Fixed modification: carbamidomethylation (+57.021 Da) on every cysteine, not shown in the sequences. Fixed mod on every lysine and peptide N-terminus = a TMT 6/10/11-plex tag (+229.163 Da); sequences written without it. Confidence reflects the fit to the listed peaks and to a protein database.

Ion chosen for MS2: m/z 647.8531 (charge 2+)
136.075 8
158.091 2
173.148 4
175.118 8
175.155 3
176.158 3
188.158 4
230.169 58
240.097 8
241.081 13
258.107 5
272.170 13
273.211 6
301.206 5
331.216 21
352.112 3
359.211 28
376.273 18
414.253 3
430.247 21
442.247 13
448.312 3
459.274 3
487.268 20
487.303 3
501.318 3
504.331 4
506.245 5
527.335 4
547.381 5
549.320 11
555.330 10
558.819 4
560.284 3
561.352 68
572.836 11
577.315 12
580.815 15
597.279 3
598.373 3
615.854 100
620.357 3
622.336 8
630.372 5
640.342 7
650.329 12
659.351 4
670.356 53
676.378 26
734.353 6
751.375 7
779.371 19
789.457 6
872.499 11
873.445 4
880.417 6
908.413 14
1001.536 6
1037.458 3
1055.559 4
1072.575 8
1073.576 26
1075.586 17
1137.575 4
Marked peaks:
y1: 376.27
y2: 504.33
y3: 561.35
y4: 676.38
y5: 789.46
b2: 506.25
b4: 734.35
y2-NH3: 487.30
y4-NH3: 659.35
b2-CH4SO: 442.25
b3-CH4SO: 555.33
b4-CH4SO: 670.36
parent-CH4SO^2: 615.85
whole tag: 230.17
Rank 1: M[Oxidation]ELDGQK
Assignment confidence: 0.50
Close rivals: M[Oxidation]EIDGQK, probability 0.50
Measured neutral mass: 1293.692 Da

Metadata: They suggest casein labelled with tandem mass tags (TMT) and measured in four runs, possibly as a method or standard test. enzyme=trypsin. Fragmentation: HCD.